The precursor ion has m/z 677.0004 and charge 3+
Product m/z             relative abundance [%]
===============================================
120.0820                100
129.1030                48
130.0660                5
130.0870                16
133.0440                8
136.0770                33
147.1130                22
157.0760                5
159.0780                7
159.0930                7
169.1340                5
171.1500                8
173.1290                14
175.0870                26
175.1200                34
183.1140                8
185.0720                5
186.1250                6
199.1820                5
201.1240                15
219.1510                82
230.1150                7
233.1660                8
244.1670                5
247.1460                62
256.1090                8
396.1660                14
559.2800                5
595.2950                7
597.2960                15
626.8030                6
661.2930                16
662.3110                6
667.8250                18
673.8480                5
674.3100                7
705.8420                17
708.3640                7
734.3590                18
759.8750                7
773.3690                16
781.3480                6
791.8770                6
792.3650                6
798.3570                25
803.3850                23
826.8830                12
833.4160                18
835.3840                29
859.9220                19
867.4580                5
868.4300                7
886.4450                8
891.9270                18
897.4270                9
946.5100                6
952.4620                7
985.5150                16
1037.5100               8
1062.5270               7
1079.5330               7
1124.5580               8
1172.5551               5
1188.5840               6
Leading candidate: VFLSGDSAGANIVHHM(ox)AMR
Match probability: 0.55
Next best: VFLSGDSAGANIVHHMAM(ox)R, probability 0.45
Peaks accounted for under the best match:
120.0820,imm F
159.0780,int. SA
173.1290,int. LS-CO
175.1200,y1
183.1140,int. LS-H2O
201.1240,int. LS
219.1510,a2
247.1460,b2
597.2960,y5-CH4SO
626.8030,y11^2
661.2930,y5
662.3110,y12^2
673.8480,y13-CH4SO^2
705.8420,y13^2
734.3590,y6-CH4SO
791.8770,y15^2
798.3570,y6
803.3850,y16-CH4SO^2
826.8830,b16^2
835.3840,y16^2
859.9220,y17-CH4SO^2
891.9270,y17^2
897.4270,y7
946.5100,y8-CH4SO
1124.5580,y9

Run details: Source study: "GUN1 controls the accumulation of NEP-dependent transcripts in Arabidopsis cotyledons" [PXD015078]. Origin (species): Arabidopsis thaliana. Recorded for this sample: strain: Col-0; genotype: wild type; material: seedlings (cotyledons); treatment: lincomycin; time: 6 days after sowing; extract: soluble protein fraction. Digestion protease: trypsin. Instrument = Q Exactive.